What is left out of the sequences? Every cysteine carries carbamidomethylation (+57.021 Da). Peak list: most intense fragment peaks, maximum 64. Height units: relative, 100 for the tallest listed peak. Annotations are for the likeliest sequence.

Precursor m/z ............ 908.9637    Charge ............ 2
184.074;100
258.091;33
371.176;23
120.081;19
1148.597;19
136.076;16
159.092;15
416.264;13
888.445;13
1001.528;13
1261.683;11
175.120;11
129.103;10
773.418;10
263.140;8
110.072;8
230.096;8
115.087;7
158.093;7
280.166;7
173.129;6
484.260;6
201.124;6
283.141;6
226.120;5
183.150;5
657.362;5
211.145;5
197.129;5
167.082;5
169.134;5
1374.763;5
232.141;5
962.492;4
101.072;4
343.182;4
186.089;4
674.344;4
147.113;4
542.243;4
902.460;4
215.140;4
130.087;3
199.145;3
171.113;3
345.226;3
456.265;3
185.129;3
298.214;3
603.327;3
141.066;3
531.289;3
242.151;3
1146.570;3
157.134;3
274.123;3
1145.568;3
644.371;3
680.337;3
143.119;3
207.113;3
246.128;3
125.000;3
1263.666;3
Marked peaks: 175.120 is y1 +R, 232.141 is y2 +G, 345.226 is y3 +I, 416.264 is y4 +A, 531.289 is y5 +D, 644.371 is y6 +I, 773.418 is y7 +E, 888.445 is y8 +D, 1001.528 is y9 +I, 1148.597 is y10 +F, 1261.683 is y11 +I, 1374.763 is y12 +I, 186.089 is b2 +NA, 283.141 is b3 +P, 158.093 is a2, 242.151 is internal AIG, 371.176 is internal PCI, 484.260 is internal PCII, 120.081 is imm F
Peptide call: NAPCIIFIDEIDAIGR
Probability correct: 0.99
Theoretical neutral mass: 1815.9189 Da
Matched intensity: 34%
Cleavages seen: 14 of 15
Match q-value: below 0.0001
Source protein: Matrix AAA protease MAP-1 (map-1, Q7RVQ0)
Protein positions: 521-536
Neutral mass: 1815.913 Da

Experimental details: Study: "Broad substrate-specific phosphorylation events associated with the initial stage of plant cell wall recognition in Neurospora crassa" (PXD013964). Sample origin: Neurospora crassa. The sample: strain: FGSC 2489; genotype: wild type; medium: Vogel's salts, pre-grown on 2% sucrose; treatment: D-xylose; dose: 2 mM; time: 2 minute. Protease for the digest: trypsin. Which instrument? Q Exactive.